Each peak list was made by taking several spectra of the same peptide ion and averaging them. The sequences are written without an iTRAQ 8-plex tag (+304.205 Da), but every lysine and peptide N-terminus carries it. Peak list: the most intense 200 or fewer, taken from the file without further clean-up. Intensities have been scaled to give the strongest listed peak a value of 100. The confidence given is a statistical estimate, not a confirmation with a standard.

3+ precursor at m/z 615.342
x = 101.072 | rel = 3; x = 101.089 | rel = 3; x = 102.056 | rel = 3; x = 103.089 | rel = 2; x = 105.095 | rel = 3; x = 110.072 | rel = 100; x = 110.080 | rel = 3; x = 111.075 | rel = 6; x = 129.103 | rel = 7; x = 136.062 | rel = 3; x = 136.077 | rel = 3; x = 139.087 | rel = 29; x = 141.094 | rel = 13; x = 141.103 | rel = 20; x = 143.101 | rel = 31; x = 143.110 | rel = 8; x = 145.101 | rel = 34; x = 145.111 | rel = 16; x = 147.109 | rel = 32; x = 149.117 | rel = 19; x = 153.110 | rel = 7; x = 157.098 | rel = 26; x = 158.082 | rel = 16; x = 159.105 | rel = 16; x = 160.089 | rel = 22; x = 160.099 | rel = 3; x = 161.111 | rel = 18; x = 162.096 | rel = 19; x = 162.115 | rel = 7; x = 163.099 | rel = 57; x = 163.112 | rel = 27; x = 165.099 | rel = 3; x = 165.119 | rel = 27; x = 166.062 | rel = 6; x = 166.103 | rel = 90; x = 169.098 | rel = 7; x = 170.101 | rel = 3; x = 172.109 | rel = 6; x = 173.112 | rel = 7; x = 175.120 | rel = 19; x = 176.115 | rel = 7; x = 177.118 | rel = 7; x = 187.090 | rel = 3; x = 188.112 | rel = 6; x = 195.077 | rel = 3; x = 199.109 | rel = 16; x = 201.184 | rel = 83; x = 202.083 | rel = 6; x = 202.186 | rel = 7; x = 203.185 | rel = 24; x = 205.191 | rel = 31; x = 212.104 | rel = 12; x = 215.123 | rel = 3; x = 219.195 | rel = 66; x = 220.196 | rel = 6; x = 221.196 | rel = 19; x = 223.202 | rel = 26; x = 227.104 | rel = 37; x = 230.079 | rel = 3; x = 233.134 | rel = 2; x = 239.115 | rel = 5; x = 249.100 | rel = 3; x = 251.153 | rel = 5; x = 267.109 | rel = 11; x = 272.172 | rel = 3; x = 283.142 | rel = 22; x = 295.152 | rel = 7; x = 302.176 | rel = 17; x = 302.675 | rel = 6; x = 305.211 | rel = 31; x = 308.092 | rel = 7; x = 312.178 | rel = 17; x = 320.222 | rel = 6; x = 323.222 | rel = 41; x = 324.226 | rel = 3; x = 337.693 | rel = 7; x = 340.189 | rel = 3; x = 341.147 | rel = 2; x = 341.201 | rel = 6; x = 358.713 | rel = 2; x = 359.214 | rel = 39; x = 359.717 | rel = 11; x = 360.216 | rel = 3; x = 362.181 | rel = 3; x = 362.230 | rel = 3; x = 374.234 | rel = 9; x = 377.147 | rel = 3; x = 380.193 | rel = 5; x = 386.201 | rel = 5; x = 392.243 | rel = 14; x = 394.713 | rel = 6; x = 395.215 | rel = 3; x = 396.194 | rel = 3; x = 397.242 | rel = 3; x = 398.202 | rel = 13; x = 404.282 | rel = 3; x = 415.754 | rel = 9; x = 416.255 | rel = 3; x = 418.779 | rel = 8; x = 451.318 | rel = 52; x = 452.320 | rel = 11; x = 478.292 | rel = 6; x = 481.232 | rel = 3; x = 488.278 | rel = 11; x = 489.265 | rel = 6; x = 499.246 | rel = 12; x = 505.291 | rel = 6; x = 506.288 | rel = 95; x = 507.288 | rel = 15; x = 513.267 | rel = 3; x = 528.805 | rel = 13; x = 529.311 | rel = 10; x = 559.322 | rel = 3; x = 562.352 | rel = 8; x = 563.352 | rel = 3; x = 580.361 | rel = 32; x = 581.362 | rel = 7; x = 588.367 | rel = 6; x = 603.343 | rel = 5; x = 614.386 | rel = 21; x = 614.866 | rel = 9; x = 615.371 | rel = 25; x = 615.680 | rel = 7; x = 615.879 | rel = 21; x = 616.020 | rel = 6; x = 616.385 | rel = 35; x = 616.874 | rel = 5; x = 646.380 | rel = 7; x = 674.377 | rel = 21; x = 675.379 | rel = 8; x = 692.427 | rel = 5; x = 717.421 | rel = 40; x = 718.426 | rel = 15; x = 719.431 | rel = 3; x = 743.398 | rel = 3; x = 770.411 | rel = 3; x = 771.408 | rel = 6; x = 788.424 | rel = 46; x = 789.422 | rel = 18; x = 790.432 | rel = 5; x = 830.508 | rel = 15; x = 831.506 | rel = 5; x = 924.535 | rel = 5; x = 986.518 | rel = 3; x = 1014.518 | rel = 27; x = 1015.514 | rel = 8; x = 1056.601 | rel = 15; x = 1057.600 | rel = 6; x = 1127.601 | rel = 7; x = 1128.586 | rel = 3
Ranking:
#1 SNPANPEIHEK 99%
Formula: C66[13C]14H130N22[15N]2O25
Calculated mass: 1843.0049 Da
Matched intensity: 37%
Protein: Cysteine synthase A (cysK, P0ABK5)
Location: 145-155
Species: Escherichia coli
Peak annotations:
451.318,y1
580.361,y2
717.421,y3
359.214,y3++
830.508,y4
415.754,y4++
1056.601,y6
528.805,y6++
392.243,b1
506.288,b2
603.343,b3
674.377,b4
788.424,b5
1014.518,b7
1127.601,b8
562.352,y2-H2O
488.278,b2-H2O
489.265,b2-NH3
770.411,b5-H2O
478.292,a2
646.380,a4
986.518,a7
283.142,internal-NPA
340.189,internal-PEI
341.147,internal-NPE
362.181,internal-EIH-H2O
380.193,internal-EIH
102.056,imm E
110.072,imm H
305.211,tag ion
111.075,imm H isotope
359.717,y3++ isotope
360.216,y3++ 2nd isotope
416.255,y4++ isotope
452.320,y1 isotope
507.288,b2 isotope
529.311,y6++ isotope
563.352,y2-H2O isotope
581.362,y2 isotope
675.379,b4 isotope
718.426,y3 isotope
719.431,y3 2nd isotope
789.422,b5 isotope
790.432,b5 2nd isotope
831.506,y4 isotope
1015.514,b7 isotope
1057.600,y6 isotope
1128.586,b8 isotope

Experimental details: The analysed material came from Escherichia coli. Fragmentation: HCD.